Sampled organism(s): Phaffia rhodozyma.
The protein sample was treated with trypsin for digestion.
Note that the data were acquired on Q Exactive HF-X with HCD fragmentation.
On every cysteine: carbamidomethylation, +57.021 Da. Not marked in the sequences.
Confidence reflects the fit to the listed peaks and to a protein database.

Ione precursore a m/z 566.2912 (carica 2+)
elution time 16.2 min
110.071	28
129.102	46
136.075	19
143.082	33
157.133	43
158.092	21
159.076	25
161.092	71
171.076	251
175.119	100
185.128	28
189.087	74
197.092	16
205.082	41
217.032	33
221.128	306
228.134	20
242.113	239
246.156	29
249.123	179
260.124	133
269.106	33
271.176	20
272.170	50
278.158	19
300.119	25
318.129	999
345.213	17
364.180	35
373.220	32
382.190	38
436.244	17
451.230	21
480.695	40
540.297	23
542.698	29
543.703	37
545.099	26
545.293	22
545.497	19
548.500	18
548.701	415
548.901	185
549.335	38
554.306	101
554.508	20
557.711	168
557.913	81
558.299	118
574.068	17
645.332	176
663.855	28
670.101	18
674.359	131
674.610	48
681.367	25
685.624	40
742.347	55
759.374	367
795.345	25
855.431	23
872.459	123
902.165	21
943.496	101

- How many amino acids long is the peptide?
  The peptide is 11 residues long.

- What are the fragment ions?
  175.119 -> y1 +R, 272.170 -> y2 +P, 373.220 -> y3 +T, 558.299 -> y5 +GQ, 645.332 -> y6 +S, 872.459 -> y8 +LN, 943.496 -> y9 +A, 189.087 -> b2 +TS, 260.124 -> b3 +A, 158.092 -> y1-17, 855.431 -> y8-17, 171.076 -> b2-18, 242.113 -> b3-18, 161.092 -> a2

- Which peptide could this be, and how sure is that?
  TSALNSGQTPR
Confidence: almost certain, 99%
Other contenders: none in contention